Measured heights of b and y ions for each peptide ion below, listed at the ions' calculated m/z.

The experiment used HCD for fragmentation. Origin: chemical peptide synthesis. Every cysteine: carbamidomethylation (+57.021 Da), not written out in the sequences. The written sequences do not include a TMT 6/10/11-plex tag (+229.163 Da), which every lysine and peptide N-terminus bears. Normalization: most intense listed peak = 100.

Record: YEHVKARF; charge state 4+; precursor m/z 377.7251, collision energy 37
Mz 659.34 Int 15 b3, Mz 558.33 Int 5 y7++, Mz 522.28 Int 100 b2, Mz 493.81 Int 10 y6++, Mz 425.28 Int 43 y5++
Mz 393.23 Int 60 b1, Mz 375.74 Int 30 y4++, Mz 372.56 Int 1 y7+++, Mz 330.17 Int 11 b3++, Mz 329.54 Int 2 y6+++
Mz 322.19 Int 2 y2, Mz 166.09 Int 3 y1

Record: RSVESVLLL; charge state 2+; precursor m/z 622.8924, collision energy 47
Mz 1000.60 Int 7 b7, Mz 887.51 Int 29 b6, Mz 859.51 Int 94 y8, Mz 788.45 Int 51 b5, Mz 701.41 Int 33 b4
Mz 673.41 Int 9 y6, Mz 572.37 Int 4 b3, Mz 544.37 Int 5 y5, Mz 500.80 Int 6 b7++, Mz 473.30 Int 4 b2
Mz 444.26 Int 27 b6++, Mz 394.73 Int 100 b5++, Mz 386.27 Int 14 b1, Mz 351.21 Int 58 b4++, Mz 245.19 Int 14 y2
Mz 132.10 Int 9 y1

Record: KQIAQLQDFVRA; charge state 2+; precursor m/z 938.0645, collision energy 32
Mz 1629.97 Int 2 b10, Mz 1383.84 Int 26 b8, Mz 1288.70 Int 13 y11, Mz 1268.81 Int 4 b7, Mz 1160.64 Int 11 y10
Mz 1140.75 Int 6 b6, Mz 1047.56 Int 14 y9, Mz 1027.67 Int 15 b5, Mz 976.52 Int 7 y8, Mz 899.61 Int 13 b4
Mz 893.54 Int 20 b11++, Mz 848.46 Int 13 y7, Mz 828.57 Int 15 b3, Mz 815.49 Int 15 b10++, Mz 765.96 Int 30 b9++
Mz 735.38 Int 8 y6, Mz 715.49 Int 19 b2, Mz 692.42 Int 61 b8++, Mz 634.91 Int 10 b7++, Mz 607.32 Int 9 y5
Mz 587.43 Int 35 b1, Mz 570.88 Int 9 b6++, Mz 492.29 Int 100 y4, Mz 345.22 Int 5 y3, Mz 246.16 Int 7 y2

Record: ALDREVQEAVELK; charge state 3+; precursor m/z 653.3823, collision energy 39
Mz 1241.67 Int 6 b9, Mz 1170.63 Int 8 b8, Mz 1045.61 Int 5 y7, Mz 1041.59 Int 4 b7, Mz 917.55 Int 18 y6
Mz 913.53 Int 7 b6, Mz 829.47 Int 11 y12++, Mz 814.46 Int 4 b5, Mz 791.94 Int 14 b12++, Mz 788.51 Int 42 y5
Mz 772.93 Int 4 y11++, Mz 735.39 Int 87 b11++, Mz 717.47 Int 50 y4, Mz 715.41 Int 47 y10++, Mz 670.87 Int 47 b10++
Mz 621.34 Int 82 b9++, Mz 618.40 Int 93 y3, Mz 585.82 Int 84 b8++, Mz 529.32 Int 48 b3, Mz 521.30 Int 26 b7++
Mz 489.36 Int 88 y2, Mz 457.27 Int 11 b6++, Mz 414.29 Int 16 b2, Mz 407.73 Int 22 b5++, Mz 376.28 Int 100 y1
Mz 343.21 Int 24 b4++, Mz 301.21 Int 20 b1

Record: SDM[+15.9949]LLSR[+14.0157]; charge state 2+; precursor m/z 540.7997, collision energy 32
Mz 892.46 Int 10 b6, Mz 805.43 Int 15 b5, Mz 764.40 Int 2 y6, Mz 692.35 Int 20 b4, Mz 649.37 Int 16 y5
Mz 579.26 Int 16 b3, Mz 502.33 Int 8 y4, Mz 432.23 Int 94 b2, Mz 389.25 Int 7 y3, Mz 317.20 Int 15 b1
Mz 276.17 Int 8 y2, Mz 189.13 Int 100 y1

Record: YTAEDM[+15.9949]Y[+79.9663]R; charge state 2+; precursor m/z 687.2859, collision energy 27
Mz 1199.45 Int 8 b7, Mz 981.34 Int 29 y7, Mz 956.42 Int 9 b6, Mz 880.29 Int 12 y6, Mz 809.39 Int 99 b5
Mz 809.25 Int 7 y5, Mz 694.36 Int 48 b4, Mz 680.21 Int 22 y4, Mz 565.32 Int 12 b3, Mz 565.18 Int 100 y3
Mz 494.28 Int 26 b2, Mz 418.15 Int 5 y2, Mz 393.23 Int 56 b1, Mz 175.12 Int 27 y1

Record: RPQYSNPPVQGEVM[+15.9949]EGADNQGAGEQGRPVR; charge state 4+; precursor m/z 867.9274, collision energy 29
Mz 1268.69 Int 14 b9, Mz 1247.59 Int 14 y24++, Mz 1199.06 Int 29 y23++, Mz 1150.54 Int 7 y22++, Mz 1101.03 Int 36 b18++
Mz 1036.97 Int 29 y20++, Mz 979.49 Int 7 b15++, Mz 975.52 Int 71 b6, Mz 943.94 Int 7 y18++, Mz 894.41 Int 14 y17++
Mz 841.46 Int 14 y7, Mz 832.06 Int 36 y24+++, Mz 820.89 Int 14 y16++, Mz 791.91 Int 29 b12++, Mz 756.37 Int 29 y15++
Mz 727.39 Int 7 b11++, Mz 698.88 Int 29 b10++, Mz 634.83 Int 100 y12++, Mz 585.32 Int 14 b8++, Mz 536.79 Int 50 b7++
Mz 488.26 Int 57 b6++, Mz 386.27 Int 7 b1, Mz 371.24 Int 7 y3, Mz 356.71 Int 14 y6++, Mz 175.12 Int 7 y1

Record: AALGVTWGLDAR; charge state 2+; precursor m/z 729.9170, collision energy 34
Mz 1213.68 Int 8 b10, Mz 1158.63 Int 4 y11, Mz 1098.65 Int 1 b9, Mz 1087.59 Int 2 y10, Mz 985.57 Int 3 b8
Mz 974.51 Int 4 y9, Mz 928.55 Int 1 b7, Mz 818.42 Int 2 y7, Mz 742.47 Int 8 b6, Mz 717.37 Int 2 y6
Mz 641.42 Int 9 b5, Mz 542.35 Int 8 b4, Mz 531.29 Int 2 y5, Mz 485.33 Int 9 b3, Mz 372.24 Int 17 b2
Mz 361.18 Int 2 y3, Mz 301.21 Int 15 b1, Mz 246.16 Int 100 y2, Mz 175.12 Int 11 y1

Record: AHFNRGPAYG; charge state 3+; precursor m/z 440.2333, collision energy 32
Mz 881.43 Int 7 y8, Mz 734.36 Int 9 y7, Mz 699.38 Int 2 b4, Mz 622.33 Int 3 b9++, Mz 620.32 Int 3 y6
Mz 585.33 Int 2 b3, Mz 540.80 Int 100 b8++, Mz 505.28 Int 16 b7++, Mz 456.75 Int 21 b6++, Mz 438.27 Int 18 b2
Mz 428.24 Int 9 b5++, Mz 350.19 Int 2 b4++, Mz 301.21 Int 11 b1, Mz 239.10 Int 13 y2, Mz 219.64 Int 4 b2++